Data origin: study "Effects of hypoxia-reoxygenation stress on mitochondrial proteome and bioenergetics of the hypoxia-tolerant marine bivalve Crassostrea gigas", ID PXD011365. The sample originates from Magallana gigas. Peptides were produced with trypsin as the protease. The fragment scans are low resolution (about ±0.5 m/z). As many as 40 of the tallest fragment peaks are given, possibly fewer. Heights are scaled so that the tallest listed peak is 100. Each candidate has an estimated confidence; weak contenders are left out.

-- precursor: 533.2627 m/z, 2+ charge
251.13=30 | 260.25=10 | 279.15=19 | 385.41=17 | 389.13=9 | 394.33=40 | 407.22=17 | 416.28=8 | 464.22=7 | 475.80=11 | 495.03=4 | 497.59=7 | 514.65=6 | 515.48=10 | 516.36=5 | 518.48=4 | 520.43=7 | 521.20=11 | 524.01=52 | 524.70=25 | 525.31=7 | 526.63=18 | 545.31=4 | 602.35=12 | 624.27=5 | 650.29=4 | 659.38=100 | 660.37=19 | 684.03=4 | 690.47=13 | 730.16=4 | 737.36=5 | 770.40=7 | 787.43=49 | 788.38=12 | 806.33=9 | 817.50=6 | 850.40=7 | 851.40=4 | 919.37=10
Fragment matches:
251.13	a2
260.25	y2
279.15	b2
385.41	y8-H2O^2
389.13	b3-H2O
394.33	y8^2
407.22	b3
416.28	y4
464.22	b4
475.80	y9^2
521.20	b5
524.01	precursor-H2O^2
545.31	y5
602.35	y6
650.29	b6
659.38	y7
660.37	y7+i
770.40	y8-NH3
787.43	y8
788.38	y8+i
806.33	b8
919.37	b9
ID: DYQGGEGVLK
Certainty: secure
Other candidates: none found
Modifications: none
Share of listed intensity explained: 76%
Backbone bonds with an ion: 8 of 9
Precursor neutral mass: 1064.511 Da
Order taken from the database: G7-V8